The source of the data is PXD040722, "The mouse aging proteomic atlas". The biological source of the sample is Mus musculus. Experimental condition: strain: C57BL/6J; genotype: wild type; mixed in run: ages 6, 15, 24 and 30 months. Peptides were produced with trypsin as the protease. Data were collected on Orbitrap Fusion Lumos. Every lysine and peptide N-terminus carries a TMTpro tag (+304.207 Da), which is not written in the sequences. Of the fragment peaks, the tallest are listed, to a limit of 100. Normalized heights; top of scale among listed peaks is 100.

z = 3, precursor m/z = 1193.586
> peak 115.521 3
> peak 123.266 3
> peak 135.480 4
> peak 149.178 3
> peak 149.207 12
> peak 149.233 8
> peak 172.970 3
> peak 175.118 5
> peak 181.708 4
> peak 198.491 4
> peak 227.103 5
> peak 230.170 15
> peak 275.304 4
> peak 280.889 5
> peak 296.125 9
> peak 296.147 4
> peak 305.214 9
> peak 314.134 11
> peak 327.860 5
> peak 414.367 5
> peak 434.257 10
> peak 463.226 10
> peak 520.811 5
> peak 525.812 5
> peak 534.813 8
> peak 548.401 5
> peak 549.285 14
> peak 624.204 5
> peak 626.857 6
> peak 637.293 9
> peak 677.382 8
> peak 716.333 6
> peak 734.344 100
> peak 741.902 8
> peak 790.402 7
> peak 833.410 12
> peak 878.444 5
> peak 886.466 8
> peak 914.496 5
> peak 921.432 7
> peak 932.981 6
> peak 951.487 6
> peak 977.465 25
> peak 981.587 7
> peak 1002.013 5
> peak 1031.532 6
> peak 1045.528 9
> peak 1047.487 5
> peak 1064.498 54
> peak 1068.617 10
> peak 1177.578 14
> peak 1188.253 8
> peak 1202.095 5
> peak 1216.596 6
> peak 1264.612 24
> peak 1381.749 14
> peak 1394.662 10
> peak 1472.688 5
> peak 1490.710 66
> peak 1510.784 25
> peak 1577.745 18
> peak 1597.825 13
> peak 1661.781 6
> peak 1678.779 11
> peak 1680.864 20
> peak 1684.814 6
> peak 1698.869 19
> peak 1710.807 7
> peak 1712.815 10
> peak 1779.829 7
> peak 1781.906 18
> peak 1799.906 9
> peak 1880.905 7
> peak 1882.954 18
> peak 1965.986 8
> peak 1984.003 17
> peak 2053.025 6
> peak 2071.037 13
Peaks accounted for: y1 = 175.118 | y5 = 463.226 | y7 = 637.293 | y8 = 734.344 | y9 = 833.410 | y11 = 977.465 | y12 = 1064.498 | y13 = 1177.578 | y14 = 1264.612 | y16 = 1490.710 | y17 = 1577.745 | y18 = 1678.779 | y19 = 1779.829 | y20 = 1880.905 | b1 = 434.257 | b2 = 549.285 | b3 = 981.587 | b4 = 1068.617 | b4 2+ = 534.813 | b6 2+ = 626.857 | b7 = 1381.749 | b8 = 1510.784 | b9 = 1597.825 | b10 = 1698.869 | b11 = 1799.906 | y8-H2O = 716.333 | y16-H2O = 1472.688 | y18-NH3 = 1661.781 | b4-H2O 2+ = 525.812 | b9-H2O 2+ = 790.402 | b10-H2O = 1680.864 | b11-H2O = 1781.906 | b12-H2O = 1882.954 | b13-H2O = 1984.003 | b14-H2O = 2071.037 | int(PE) = 227.103 | int(PSE-H2O) = 296.125 | int(PSE) = 314.134 | whole tag = 305.214
Likeliest peptide: EDKSPSEESTTTTSPESISGSVPSSGSSGR
Posterior probability: 99%
Elemental formula: C133[13C]14H242N36[15N]4O62
Calculated mass: 3577.7364 Da
Bond coverage: 22 of 29
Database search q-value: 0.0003
Protein: UV excision repair protein RAD23 homolog A (Rad23a, P54726)
Order taken from the database: P5-S6, P15-E16, G20-S21, G26-G29